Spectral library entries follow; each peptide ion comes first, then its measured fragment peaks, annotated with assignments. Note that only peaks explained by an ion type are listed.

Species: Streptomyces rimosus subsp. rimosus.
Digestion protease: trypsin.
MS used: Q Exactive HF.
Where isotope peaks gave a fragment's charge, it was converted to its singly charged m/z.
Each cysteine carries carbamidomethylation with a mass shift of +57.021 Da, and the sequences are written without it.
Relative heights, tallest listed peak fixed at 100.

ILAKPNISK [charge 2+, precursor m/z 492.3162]
- 70.066	18 [imm(P)]
- 84.082	13 [imm(K-NH3)]
- 86.097	100 [imm(L/I)]
- 129.103	33 [y1-H2O]
- 130.087	6 [y1-NH3]
- 147.113	11 [y1]
- 199.181	41 [a2]
- 200.140	10 [AK internal]
- 201.124	4 [IS internal]
- 212.103	7 [PN internal]
- 227.176	16 [b2]
- 234.146	7 [y2]
- 325.188	8 [PNI internal]
- 347.229	2 [y3]
- 412.220	3 [PNIS internal]
- 540.316	3 [y5-H2O]
- 558.326	41 [y5]
- 637.404	4 [b6]
- 686.420	11 [y6]
- 757.463	32 [y7]
- 870.547	24 [y8]
Estimated confidence: 99%

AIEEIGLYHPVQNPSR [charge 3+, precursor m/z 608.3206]
- 136.076	7 [imm(Y)]
- 143.118	4 [IG-CO internal]
- 157.134	51 [a2]
- 171.113	3 [IG internal]
- 175.119	5 [y1]
- 185.129	18 [b2]
- 197.129	3 [PV internal]
- 215.139	4 [IE-CO internal]
- 231.097	3 [EE-CO internal]
- 241.082	5 [EE-H2O internal]
- 243.134	3 [IE internal]
- 259.093	11 [EE internal]
- 273.135	2 [YH-CO internal]
- 300.157	4 [EIG internal]
- 301.130	7 [YH internal]
- 314.172	5 [b3]
- 359.205	4 [y3]
- 429.199	4 [EEIG internal]
- 471.238	6 [GLYH internal]
- 473.249	4 [y4]
- 601.308	5 [y5]
- 700.381	3 [y6]
- 780.407	3 [y7-NH3]
- 797.429	100 [y7]
- 916.479	5 [y8-H2O]
- 934.488	38 [y8]
- 1097.550	13 [y9]
- 1267.658	24 [y11]
- 1380.743	12 [y12]
- 1491.782	4 [y13-H2O]
- 1509.787	7 [y13]
- 1620.821	7 [y14-H2O]
- 1638.827	13 [y14]
Estimated confidence: 99%

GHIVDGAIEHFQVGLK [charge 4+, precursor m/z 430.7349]
- 120.080	75 [imm(F)]
- 129.101	57 [y1-H2O]
- 130.085	47 [y1-NH3]
- 143.118	27 [GL-CO internal]
- 147.113	72 [y1]
- 157.134	28 [AI-CO internal]
- 171.113	23 [GL internal]
- 185.129	19 [AI internal]
- 195.088	90 [b2]
- 249.098	36 [EH-H2O internal]
- 260.197	20 [y2]
- 267.109	26 [EH internal]
- 308.172	55 [b3]
- 317.219	58 [y3]
- 400.230	29 [y11+++]
- 407.236	12 [b4]
- 416.289	17 [y4]
- 535.807	15 [y9++]
- 579.288	36 [b6]
- 632.315	23 [b7-H2O]
- 650.324	16 [b7]
- 691.417	63 [y6]
- 828.474	100 [y7]
- 939.505	46 [y8-H2O]
- 957.517	25 [y8]
Estimated confidence: 99%

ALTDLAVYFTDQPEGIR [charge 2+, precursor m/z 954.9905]
- 157.134	9 [a2]
- 175.119	9 [y1]
- 185.129	15 [b2]
- 217.082	3 [TD internal]
- 229.118	3 [DL internal]
- 286.176	4 [b3]
- 300.155	9 [DLA internal]
- 312.154	4 [LTD-H2O internal]
- 330.167	10 [LTD internal]
- 345.225	11 [y3]
- 383.192	10 [b4-H2O]
- 399.224	3 [DLAV internal]
- 401.203	24 [b4]
- 496.278	5 [b5-H2O]
- 514.289	8 [b5]
- 554.297	6 [y5-NH3]
- 557.333	4 [a6]
- 567.318	11 [b6-H2O]
- 571.319	27 [y5]
- 585.325	15 [b6]
- 666.389	4 [b7-H2O]
- 681.369	3 [y6-H2O]
- 682.355	7 [y6-NH3]
- 684.399	6 [b7]
- 699.380	44 [y6]
- 814.407	11 [y7]
- 915.454	23 [y8]
- 1062.523	49 [y9]
- 1207.582	5 [y10-H2O]
- 1225.587	100 [y10]
- 1324.656	55 [y11]
- 1395.693	45 [y12]
- 1508.777	7 [y13]
- 1623.803	5 [y14]
Estimated confidence: 99%